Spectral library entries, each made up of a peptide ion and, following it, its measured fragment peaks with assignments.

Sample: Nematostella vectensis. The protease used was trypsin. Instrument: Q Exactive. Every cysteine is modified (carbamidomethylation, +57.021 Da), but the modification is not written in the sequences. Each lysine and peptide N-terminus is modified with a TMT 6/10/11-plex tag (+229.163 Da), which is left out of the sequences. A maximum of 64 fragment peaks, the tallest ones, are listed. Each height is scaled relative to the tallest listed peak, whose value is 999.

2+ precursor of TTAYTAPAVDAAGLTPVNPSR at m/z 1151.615
110.071 = 306
136.075 = 96 "immonium Y"
138.054 = 675
140.047 = 930
144.065 = 233
150.055 = 159
164.047 = 115
168.065 = 395
175.118 = 268 "y1"
176.159 = 315
182.057 = 111
186.075 = 381
188.159 = 145
204.086 = 663
230.169 = 999 "cleaved tag"
248.179 = 112
289.094 = 136
303.221 = 174 "a1"
307.104 = 291
325.114 = 146
331.217 = 457 "b1"
342.176 = 140 "y3-NH3"
351.198 = 290
355.193 = 114
359.202 = 198 "y3"
369.208 = 432
383.191 = 112 "int(PAVD)"
388.238 = 113
432.264 = 444 "b2"
456.218 = 111 "y4-NH3"
459.275 = 115
473.246 = 111 "y4"
475.306 = 216 "a3"
503.301 = 714 "b3"
513.250 = 186
531.260 = 97
544.291 = 432
554.277 = 137
638.369 = 184 "a4"
666.363 = 676 "b4"
669.365 = 258 "y6"
716.329 = 289
739.417 = 110 "a5"
749.400 = 154 "b5-H2O"
767.410 = 688 "b5"
810.452 = 100 "a6"
820.436 = 225 "b6-H2O"
838.447 = 711 "b6"
940.518 = 111 "y9"
1066.518 = 111
1082.590 = 571 "y11"
1130.101 = 230
1197.616 = 144 "y12"
1220.629 = 142 "b10"
1464.775 = 517 "y15"
1535.816 = 190 "y16"
1636.863 = 157 "y17"
1637.863 = 350
1770.981 = 163
1800.925 = 220
1871.968 = 139
1973.011 = 160
2145.096 = 153
2285.209 = 314
Confidence: 99%

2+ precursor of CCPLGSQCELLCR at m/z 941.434
110.071 = 73
112.087 = 98 "immonium R-NH3"
133.042 = 89 "immonium C(cam)"
136.075 = 94
138.054 = 174
140.046 = 973
150.054 = 116
158.092 = 79 "y1-NH3"
164.046 = 163
168.064 = 259
175.118 = 399 "y1"
176.159 = 213
182.057 = 102
186.075 = 63
188.159 = 130
204.086 = 73
230.169 = 999 "cleaved tag"
248.180 = 70
266.077 = 142
284.088 = 109
289.093 = 109
301.242 = 107
307.103 = 348
318.121 = 165 "y2-NH3"
325.114 = 250
329.236 = 124
335.148 = 93 "y2"
351.198 = 68
355.193 = 211 "int(PLGS)"
362.204 = 261 "a1"
369.208 = 164
376.274 = 156
386.258 = 105
390.199 = 489 "b1"
409.196 = 67
448.232 = 75 "y3"
459.220 = 97
499.341 = 99
522.234 = 343 "a2"
550.229 = 355 "b2"
554.276 = 65
561.314 = 216 "y4"
596.755 = 80
732.369 = 100 "a4"
760.363 = 225 "b4"
817.384 = 103 "b5"
870.438 = 88
895.925 = 143
904.418 = 129 "b6"
909.021 = 112
909.522 = 369
1032.473 = 110 "b7"
1065.473 = 63 "y8"
1122.497 = 257 "y9"
1235.576 = 79 "y10"
1321.545 = 200 "b9"
1332.633 = 574 "y11"
1434.627 = 97 "b10"
1492.661 = 297 "y12"
1547.717 = 73 "b11"
1652.689 = 118
1706.707 = 94
1723.723 = 420
1863.853 = 86
Confidence: 99%

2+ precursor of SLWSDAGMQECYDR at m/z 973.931
101.071 = 50 "immonium Q"
104.053 = 77 "immonium M"
110.071 = 54
112.087 = 83 "immonium R-NH3"
116.070 = 63
133.043 = 95 "immonium C(cam)"
136.075 = 126 "immonium Y"
138.054 = 53
140.047 = 437
150.054 = 53
158.092 = 93 "y1-NH3"
164.046 = 67
168.065 = 111
175.118 = 999 "y1"
176.159 = 217
182.057 = 49
188.159 = 111
230.169 = 731 "cleaved tag"
248.180 = 103
258.107 = 56 "int(QE)"
266.078 = 70
273.118 = 77 "y2-NH3"
287.191 = 50
289.093 = 60
289.206 = 191 "a1"
290.144 = 54 "y2"
296.105 = 61
299.191 = 44
307.104 = 128
317.201 = 710 "b1"
325.115 = 83
355.193 = 51
369.208 = 73
376.274 = 50
402.290 = 224 "a2"
412.274 = 60 "b2-H2O"
430.285 = 506 "b2"
436.181 = 56 "y3-NH3"
453.208 = 45 "y3"
513.250 = 52
544.291 = 86
588.368 = 110 "a3"
596.210 = 56 "y4-NH3"
613.237 = 157 "y4"
616.363 = 190 "b3"
703.394 = 80 "b4"
818.421 = 402 "b5"
889.459 = 70 "b6"
928.925 = 47
946.480 = 191 "b7"
1058.399 = 80 "y8"
1077.521 = 78 "b8"
1129.436 = 395 "y9"
1205.576 = 43 "b9"
1244.464 = 56 "y10"
1331.495 = 110 "y11"
1517.573 = 70 "y12"
1518.574 = 209
1631.658 = 109
1718.691 = 109
1772.716 = 86
1789.727 = 203
1790.726 = 493
1929.840 = 136
Confidence: 99%

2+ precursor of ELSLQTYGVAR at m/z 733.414
100.103 = 50
101.071 = 97 "immonium Q"
110.071 = 374
112.087 = 103 "immonium R-NH3"
114.066 = 72
115.087 = 46
116.070 = 70
120.081 = 96
133.043 = 129
136.075 = 391 "immonium Y"
140.047 = 86
157.097 = 56
157.108 = 47 "y1-H2O"
158.092 = 146 "y1-NH3"
158.136 = 46
175.119 = 777 "y1"
176.159 = 283
183.149 = 62
188.159 = 176
211.143 = 42
229.129 = 161 "y2-NH3"
230.169 = 999 "cleaved tag"
237.123 = 42
246.155 = 47 "y2"
247.196 = 42
248.180 = 93
265.117 = 40
322.139 = 54 "int(TYG)"
330.233 = 203
345.196 = 47
358.228 = 462
376.275 = 153
402.248 = 58 "y4"
433.296 = 63
444.301 = 76 "a2"
472.295 = 147 "b2"
473.327 = 40
540.371 = 40
559.327 = 246 "b3"
565.309 = 66 "y5"
643.397 = 50
654.402 = 71 "b4-H2O"
666.356 = 67 "y6"
672.412 = 173 "b4"
711.900 = 131
794.413 = 93 "y7"
800.470 = 198 "b5"
856.501 = 44
883.508 = 136 "b6-H2O"
901.520 = 162 "b6"
907.495 = 52 "y8"
994.524 = 130 "y9"
1107.610 = 122 "y10"
1108.615 = 316
1121.600 = 96 "b8"
1165.685 = 58
1221.667 = 62
1236.656 = 43
1237.655 = 142
1262.738 = 42
1290.671 = 62
1307.692 = 86
1308.693 = 754
1448.808 = 172
Confidence: 99%

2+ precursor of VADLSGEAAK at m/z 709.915
100.103 = 17
158.135 = 52
175.155 = 15
176.159 = 165
188.159 = 80
229.165 = 20
230.169 = 999 "cleaved tag"
248.180 = 14
287.190 = 19
290.182 = 13
301.242 = 334 "a1"
328.253 = 15
329.237 = 427 "b1"
330.268 = 13
372.279 = 46 "a2"
376.274 = 369 "y1"
400.274 = 196 "b2"
417.300 = 26
443.316 = 36
447.311 = 206 "y2"
505.316 = 16
515.300 = 885 "b3"
518.348 = 231 "y3"
530.291 = 13
547.282 = 15
600.388 = 27 "a4"
618.400 = 18
628.384 = 165 "b4"
634.314 = 24
647.389 = 59 "y4"
694.907 = 16
697.405 = 15 "b5-H2O"
704.411 = 190 "y5"
715.415 = 120 "b5"
747.393 = 27
754.425 = 12 "b6-H2O"
772.436 = 64 "b6"
791.442 = 261 "y6"
801.425 = 43
861.427 = 14
873.483 = 62 "a7"
886.515 = 20 "y7-H2O"
901.478 = 227 "b7"
904.525 = 400 "y7"
914.512 = 20
933.461 = 23
944.519 = 16 "a8"
968.552 = 20
972.514 = 158 "b8"
1015.561 = 13 "a9"
1019.552 = 144 "y8"
1043.551 = 129 "b9"
1060.581 = 13
1061.561 = 50
1072.578 = 17 "y9-H2O"
1090.588 = 312 "y9"
1104.563 = 26
1189.657 = 119
1225.665 = 13
1242.683 = 20
1243.676 = 108
1260.695 = 293
1261.692 = 769
1400.810 = 128
Confidence: 99%